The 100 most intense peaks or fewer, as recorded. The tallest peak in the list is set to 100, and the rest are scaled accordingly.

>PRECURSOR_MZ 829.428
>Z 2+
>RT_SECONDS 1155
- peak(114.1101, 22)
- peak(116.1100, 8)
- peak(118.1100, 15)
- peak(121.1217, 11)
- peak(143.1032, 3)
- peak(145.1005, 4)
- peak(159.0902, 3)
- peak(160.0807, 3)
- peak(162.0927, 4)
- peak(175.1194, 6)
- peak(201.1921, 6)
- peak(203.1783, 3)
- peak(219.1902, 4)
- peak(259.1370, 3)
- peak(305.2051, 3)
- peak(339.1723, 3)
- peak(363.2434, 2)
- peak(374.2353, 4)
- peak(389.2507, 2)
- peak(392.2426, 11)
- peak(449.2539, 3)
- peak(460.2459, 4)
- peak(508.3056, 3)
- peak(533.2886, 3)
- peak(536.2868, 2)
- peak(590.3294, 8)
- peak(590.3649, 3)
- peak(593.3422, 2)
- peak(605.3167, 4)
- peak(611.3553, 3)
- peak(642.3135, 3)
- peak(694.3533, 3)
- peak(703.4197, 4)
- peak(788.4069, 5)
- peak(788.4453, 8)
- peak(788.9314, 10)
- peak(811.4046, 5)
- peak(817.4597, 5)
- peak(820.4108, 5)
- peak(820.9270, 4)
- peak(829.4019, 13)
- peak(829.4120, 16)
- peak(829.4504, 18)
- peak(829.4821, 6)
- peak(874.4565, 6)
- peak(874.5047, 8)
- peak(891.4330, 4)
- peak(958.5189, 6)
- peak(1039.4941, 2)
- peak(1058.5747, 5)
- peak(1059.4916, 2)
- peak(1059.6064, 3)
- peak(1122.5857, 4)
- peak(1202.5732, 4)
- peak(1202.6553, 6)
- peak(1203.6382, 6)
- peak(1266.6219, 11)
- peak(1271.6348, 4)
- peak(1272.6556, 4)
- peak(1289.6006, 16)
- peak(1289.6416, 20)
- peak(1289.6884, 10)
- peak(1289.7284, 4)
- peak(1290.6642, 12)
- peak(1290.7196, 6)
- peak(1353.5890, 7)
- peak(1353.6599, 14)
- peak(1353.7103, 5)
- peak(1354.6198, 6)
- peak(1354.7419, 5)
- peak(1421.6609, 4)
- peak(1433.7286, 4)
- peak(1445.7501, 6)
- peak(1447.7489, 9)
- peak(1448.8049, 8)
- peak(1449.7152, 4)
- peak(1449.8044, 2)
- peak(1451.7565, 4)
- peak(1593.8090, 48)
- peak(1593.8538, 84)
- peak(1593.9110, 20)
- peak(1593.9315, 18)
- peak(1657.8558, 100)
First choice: (+304.21)-SGSGTM(+15.99)NLGGSLTR
Chance of being right: 90%
Runners-up: none found
Mods: an iTRAQ 8-plex tag on the N-terminus and oxidation on M6
Calculated monoisotopic mass: 1656.8408 Da
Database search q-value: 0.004
Taxon: Felis catus
Stretches of unproven order: G2-S3, G4-M6, G9-S11, L12-T13
Peak assignments:
114.1101	tag reporter
116.1100	tag reporter
118.1100	tag reporter
121.1217	tag reporter
175.1194	y1
259.1370	y2-NH3
389.2507	y3
392.2426	b1
508.3056	a3
590.3294	y6
703.4197	y7
817.4597	y8
820.4108	p-H2O^2
820.9270	p-NH3^2
1122.5857	y11
1266.6219	y13
1657.8558	p

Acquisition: The sample derives from Felis catus. Sample details: time: 7 days post-infection. The digestion used trypsin. Recorded on TripleTOF 5600.